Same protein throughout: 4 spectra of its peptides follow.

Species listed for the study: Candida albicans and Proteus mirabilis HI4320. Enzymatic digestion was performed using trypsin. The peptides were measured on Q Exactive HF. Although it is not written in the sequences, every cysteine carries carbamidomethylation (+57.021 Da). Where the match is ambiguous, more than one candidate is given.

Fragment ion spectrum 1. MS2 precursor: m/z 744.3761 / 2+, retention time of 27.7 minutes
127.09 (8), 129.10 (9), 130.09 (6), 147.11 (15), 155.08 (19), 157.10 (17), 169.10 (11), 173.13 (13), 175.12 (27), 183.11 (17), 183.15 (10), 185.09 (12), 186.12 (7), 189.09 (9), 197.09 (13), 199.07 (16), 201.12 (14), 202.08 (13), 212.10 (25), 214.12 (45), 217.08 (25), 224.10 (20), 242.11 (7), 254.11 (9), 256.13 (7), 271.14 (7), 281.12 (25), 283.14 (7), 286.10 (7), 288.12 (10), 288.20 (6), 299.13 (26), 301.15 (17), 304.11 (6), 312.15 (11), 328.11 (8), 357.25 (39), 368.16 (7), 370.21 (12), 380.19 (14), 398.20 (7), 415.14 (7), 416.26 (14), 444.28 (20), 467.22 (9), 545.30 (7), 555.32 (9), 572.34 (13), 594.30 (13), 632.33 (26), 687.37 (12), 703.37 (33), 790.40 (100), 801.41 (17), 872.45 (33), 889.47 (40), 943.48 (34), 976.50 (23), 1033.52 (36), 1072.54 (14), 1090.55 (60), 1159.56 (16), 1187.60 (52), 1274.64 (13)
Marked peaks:
y1 +R 175.12
y2 +I 288.20
y3 +Q 416.26
y4 +E 545.30
y5 +S 632.33
y6 +A 703.37
y7 +S 790.40
y8 +V 889.47
y9 +S 976.50
y10 +G 1033.52
y11 +G 1090.55
y12 +P 1187.60
y12^2 594.30
y13 +S 1274.64
b2 +VN 214.12
b3 +S 301.15
b4 +P 398.20
y8-NH3 872.45
y11-H2O 1072.54
b2-NH3 197.09
b3-H2O 283.14
b4-H2O 380.19
a2 186.12
a4 370.21
PG-CO internal 127.09
PG internal 155.08
SP-CO internal 157.10
SP internal 185.09
SE-CO internal 189.09
SE-H2O internal 199.07
NS internal 202.08
PGG internal 212.10
SE internal 217.08
SPG-H2O internal 224.10
SPG internal 242.11
NSP-H2O internal 281.12
ASE internal 288.12
NSP internal 299.13
Best hit: VNSPGGSVSASEQIR
Confidence in the match: 99%
Likely also present: LSESEAANDQSPIK/2 at m/z 744.86, with y1 147.11, b2 201.12, y3 357.25, y4 444.28, y5 572.34, y6 687.37, y7 801.41, y9 943.48, y11 1159.56

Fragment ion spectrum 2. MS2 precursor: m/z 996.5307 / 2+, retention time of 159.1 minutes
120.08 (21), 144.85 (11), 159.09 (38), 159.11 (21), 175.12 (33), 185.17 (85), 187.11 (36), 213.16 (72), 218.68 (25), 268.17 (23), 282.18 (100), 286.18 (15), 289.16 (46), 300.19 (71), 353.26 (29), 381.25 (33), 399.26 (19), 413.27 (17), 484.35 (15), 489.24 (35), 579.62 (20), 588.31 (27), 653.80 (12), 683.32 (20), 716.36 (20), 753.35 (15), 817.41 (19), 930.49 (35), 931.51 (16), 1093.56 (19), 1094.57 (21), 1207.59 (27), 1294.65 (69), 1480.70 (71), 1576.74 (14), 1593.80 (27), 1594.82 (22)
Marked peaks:
y1 +R 175.12
y2 +N 289.16
y4 +AE 489.24
y5 +V 588.31
y6 +Q 716.36
y7 +T 817.41
y8 +L 930.49
y9 +Y 1093.56
y10 +N 1207.59
y11 +S 1294.65
y12 +W 1480.70
y13 +L 1593.80
b2 +LV 213.16
b3 +S 300.19
b4 +V 399.26
y13-NH3 1576.74
b3-H2O 282.18
b4-H2O 381.25
a2 185.17
VS-CO internal 159.11
VS internal 187.11
imm(W) 159.09
y9+i 1094.57
Best hit: LVSVLWSNYLTQVAENR
Confidence in the match: 99%

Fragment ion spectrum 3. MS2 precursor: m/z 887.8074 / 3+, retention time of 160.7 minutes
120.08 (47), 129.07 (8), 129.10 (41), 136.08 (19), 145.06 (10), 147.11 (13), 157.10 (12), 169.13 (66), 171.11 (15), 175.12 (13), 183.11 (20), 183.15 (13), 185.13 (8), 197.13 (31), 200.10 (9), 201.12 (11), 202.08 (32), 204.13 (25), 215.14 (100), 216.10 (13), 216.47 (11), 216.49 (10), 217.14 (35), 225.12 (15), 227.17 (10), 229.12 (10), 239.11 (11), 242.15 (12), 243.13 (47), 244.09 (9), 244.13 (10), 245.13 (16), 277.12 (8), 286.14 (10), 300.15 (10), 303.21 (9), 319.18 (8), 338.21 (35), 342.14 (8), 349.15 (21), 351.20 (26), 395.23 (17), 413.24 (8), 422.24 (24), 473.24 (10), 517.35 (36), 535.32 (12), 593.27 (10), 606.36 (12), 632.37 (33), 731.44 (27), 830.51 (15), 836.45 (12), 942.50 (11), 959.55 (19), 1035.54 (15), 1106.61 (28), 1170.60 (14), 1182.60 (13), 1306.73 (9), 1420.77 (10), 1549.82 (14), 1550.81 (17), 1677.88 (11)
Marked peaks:
y1 +K 147.11
y2 +R 303.21
y4 +TL 517.35
y5 +D 632.37
y6 +V 731.44
y7 +V 830.51
y8 +E 959.55
y9 +F 1106.61
y11 +SL 1306.73
y12 +N 1420.77
y13 +E 1549.82
y14 +Q 1677.88
b2 +EL 243.13
b4 +LG 413.24
y1-H2O 129.10
b2-H2O 225.12
b3-H2O 338.21
b4-H2O 395.23
a2 215.14
SG internal 145.06
GV internal 157.10
LG internal 171.11
SL-H2O internal 183.11
SL internal 201.12
NS internal 202.08
SQ internal 216.10
LL internal 227.17
EV internal 229.12
QL internal 242.15
EN internal 244.09
FE internal 277.12
imm(F) 120.08
y13+i 1550.81
Best hit: ELLGVSGSQLQENSLFEVVDTLRK
Confidence in the match: 99%
Likely also present: LMSNFFAQTEALAFGK/2 at m/z 887.94, with y2 204.13, b2 245.13, y3 351.20, y4 422.24, y5 535.32, b5 593.27, y6 606.36, y8 836.45

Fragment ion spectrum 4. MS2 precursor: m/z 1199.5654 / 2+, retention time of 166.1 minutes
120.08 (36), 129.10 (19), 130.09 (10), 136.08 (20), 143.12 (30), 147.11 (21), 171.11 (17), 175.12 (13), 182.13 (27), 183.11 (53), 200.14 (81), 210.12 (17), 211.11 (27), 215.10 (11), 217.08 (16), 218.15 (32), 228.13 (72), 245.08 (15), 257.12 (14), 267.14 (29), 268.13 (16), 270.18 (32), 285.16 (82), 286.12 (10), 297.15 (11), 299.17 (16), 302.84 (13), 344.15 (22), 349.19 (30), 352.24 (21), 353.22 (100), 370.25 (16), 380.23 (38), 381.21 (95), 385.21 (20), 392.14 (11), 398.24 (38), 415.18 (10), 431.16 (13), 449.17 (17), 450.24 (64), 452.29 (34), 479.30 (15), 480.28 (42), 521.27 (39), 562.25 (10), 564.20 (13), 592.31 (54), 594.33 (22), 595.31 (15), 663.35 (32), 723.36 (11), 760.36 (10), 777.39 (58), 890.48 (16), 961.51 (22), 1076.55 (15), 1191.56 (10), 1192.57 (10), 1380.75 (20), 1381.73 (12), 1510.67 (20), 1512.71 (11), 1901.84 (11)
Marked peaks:
y1 +K 147.11
y2 +A 218.15
y3 +M 349.19
y4 +T 450.24
y5 +A 521.27
y6 +A 592.31
y7 +A 663.35
y8 +N 777.39
y9 +I 890.48
y10 +A 961.51
y11 +D 1076.55
y12 +D 1191.56
y15 +GDF 1510.67
y18 +DEF 1901.84
b2 +QV 228.13
b3 +G 285.16
b4 +L 398.24
y1-H2O 129.10
y1-NH3 130.09
y8-NH3 760.36
b2-H2O 210.12
b2-NH3 211.11
b3-H2O 267.14
b3-NH3 268.13
b4-H2O 380.23
b4-NH3 381.21
b5-H2O 479.30
b5-NH3 480.28
b6-H2O 594.33
b6-NH3 595.31
b7-H2O 723.36
a2 200.14
a4 370.25
GL-CO internal 143.12
GL internal 171.11
VD internal 215.10
DE-CO internal 217.08
DE internal 245.08
NAA internal 257.12
VGL internal 270.18
AIN internal 299.17
VDE internal 344.15
GLVD internal 385.21
DEF internal 392.14
DDAI internal 415.18
DEFG internal 449.17
imm(F) 120.08
y12+i 1192.57
Best hit: QVGLVDEFGDFDDAINAAATMAK
Confidence in the match: 99%

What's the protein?
Protease IV (Signal peptide peptidase) (sppA, B4EXT2, Proteus mirabilis).

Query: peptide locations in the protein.
ELLGVSGSQLQENSLFEVVDTLRK (82-105), LVSVLWSNYLTQVAENR (230-246), VNSPGGSVSASEQIR (375-389), QVGLVDEFGDFDDAINAAATMAK (522-544).

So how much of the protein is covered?
They account for 79 of the protein's 618 residues (13%).